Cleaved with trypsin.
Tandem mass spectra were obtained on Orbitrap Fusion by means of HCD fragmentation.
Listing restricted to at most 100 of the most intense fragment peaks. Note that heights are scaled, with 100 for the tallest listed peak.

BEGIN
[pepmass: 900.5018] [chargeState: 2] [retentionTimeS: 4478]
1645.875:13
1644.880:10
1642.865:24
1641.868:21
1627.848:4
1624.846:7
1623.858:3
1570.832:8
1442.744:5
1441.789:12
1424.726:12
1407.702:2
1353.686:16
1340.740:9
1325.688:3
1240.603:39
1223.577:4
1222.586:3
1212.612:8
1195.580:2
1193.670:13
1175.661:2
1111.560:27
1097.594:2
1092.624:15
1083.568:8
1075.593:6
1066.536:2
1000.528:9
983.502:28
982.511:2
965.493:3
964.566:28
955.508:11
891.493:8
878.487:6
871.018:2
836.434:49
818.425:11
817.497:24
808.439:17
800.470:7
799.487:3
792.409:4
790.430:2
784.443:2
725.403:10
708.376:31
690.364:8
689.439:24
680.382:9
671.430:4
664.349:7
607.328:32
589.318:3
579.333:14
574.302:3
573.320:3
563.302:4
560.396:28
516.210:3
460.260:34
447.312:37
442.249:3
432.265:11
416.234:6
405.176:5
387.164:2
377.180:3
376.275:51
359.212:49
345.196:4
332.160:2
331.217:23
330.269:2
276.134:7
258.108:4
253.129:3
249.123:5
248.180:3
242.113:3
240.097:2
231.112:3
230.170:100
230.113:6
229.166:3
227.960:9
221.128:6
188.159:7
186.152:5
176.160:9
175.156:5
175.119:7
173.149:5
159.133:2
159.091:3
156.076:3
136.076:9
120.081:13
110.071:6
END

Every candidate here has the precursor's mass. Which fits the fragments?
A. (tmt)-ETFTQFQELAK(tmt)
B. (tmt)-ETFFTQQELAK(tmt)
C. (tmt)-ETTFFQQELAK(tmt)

Candidate A, (tmt)-ETFTQFQELAK(tmt).

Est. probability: 99%
Annotated peaks: 376.275 is y1 +K(tmt), 447.312 is y2 +A, 560.396 is y3 +L, 689.439 is y4 +E, 817.497 is y5 +Q, 964.566 is y6 +F, 1092.624 is y7 +Q, 1193.670 is y8 +T, 1340.740 is y9 +F, 1441.789 is y10 +T, 359.212 is b1 +(tmt)-E, 460.260 is b2 +T, 607.328 is b3 +F, 708.376 is b4 +T, 836.434 is b5 +Q, 983.502 is b6 +F, 1111.560 is b7 +Q, 1240.603 is b8 +E, 1353.686 is b9 +L, 1424.726 is b10 +A, 671.430 is y4-18, 799.487 is y5-18, 800.470 is y5-17, 1075.593 is y7-17, 1175.661 is y8-18, 442.249 is b2-18, 589.318 is b3-18, 690.364 is b4-18, 818.425 is b5-18, 965.493 is b6-18, 1222.586 is b8-18, 1223.577 is b8-17, 1407.702 is b10-17, 331.217 is a1, 432.265 is a2, 579.333 is a3, 680.382 is a4, 808.439 is a5, 955.508 is a6, 1083.568 is a7, 1212.612 is a8, 1325.688 is a9, 891.493 is precursor-18(2+), 221.128 is TF-28 internal, 230.113 is TQ internal, 231.112 is TF-18 internal, 240.097 is QE-18 internal, 249.123 is TF internal, 258.108 is QE internal, 276.134 is QF internal, 377.180 is FTQ internal, 387.164 is FQE-18 internal, 405.176 is FQE internal, 120.081 is immonium F, 230.170 is tag ion